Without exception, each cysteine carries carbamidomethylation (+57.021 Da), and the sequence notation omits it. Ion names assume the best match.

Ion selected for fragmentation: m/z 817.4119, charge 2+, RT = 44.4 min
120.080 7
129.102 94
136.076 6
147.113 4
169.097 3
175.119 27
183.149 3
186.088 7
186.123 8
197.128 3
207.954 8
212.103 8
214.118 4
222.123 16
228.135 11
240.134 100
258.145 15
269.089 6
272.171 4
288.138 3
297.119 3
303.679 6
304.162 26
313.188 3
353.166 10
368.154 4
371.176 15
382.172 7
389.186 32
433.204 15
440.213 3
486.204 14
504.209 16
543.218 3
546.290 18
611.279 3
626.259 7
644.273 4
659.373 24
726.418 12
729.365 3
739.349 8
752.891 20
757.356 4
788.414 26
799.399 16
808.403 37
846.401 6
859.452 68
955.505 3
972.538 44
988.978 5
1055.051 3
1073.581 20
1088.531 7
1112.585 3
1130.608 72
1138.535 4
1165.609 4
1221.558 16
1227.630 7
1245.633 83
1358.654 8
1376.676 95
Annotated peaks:
175.119,y1 +R
304.162,y2 +E
433.204,y3 +E
546.290,y4 +L
659.373,y5 +L
788.414,y6 +E
859.452,y7 +A
972.538,y8 +L
1073.581,y9 +T
1130.608,y10 +G
1245.633,y11 +D
1376.676,y12 +M
752.891,y13^2+ +K
258.145,b2 +EK
389.186,b3 +M
504.209,b4 +D
846.401,b8
1088.531,b10 +EL
955.505,y8-NH3
1112.585,y10-H2O
1227.630,y11-H2O
1358.654,y12-H2O
240.134,b2-H2O
371.176,b3-H2O
486.204,b4-H2O
543.218,b5-H2O
644.273,b6-H2O
757.356,b7-H2O
808.403,parent-H2O^2+
Call: EKMDGTLAELLEER
Match confidence: very high, 99%
Modifications: none | Elemental formula: C68H116N18O26S | Theoretical neutral mass: 1632.8029 Da | Intensity explained: 72% | Observed mass: 1632.809 Da | Order not fixed by the main ion series: none

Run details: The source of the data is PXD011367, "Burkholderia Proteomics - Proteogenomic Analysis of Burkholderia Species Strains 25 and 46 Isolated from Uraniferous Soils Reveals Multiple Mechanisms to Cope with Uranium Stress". Organism: Burkholderia sp. H5.7(2011). Experimental condition: strain: SRS-46; genome: SAMN08567954; material: cells; treatment: untreated (no uranium); dose: 0 µM uranium; time: 1 day; medium: 4 M medium with 0.04% yeast extract. Digestion was done with trypsin. Measurements were performed with Q Exactive as the instrument.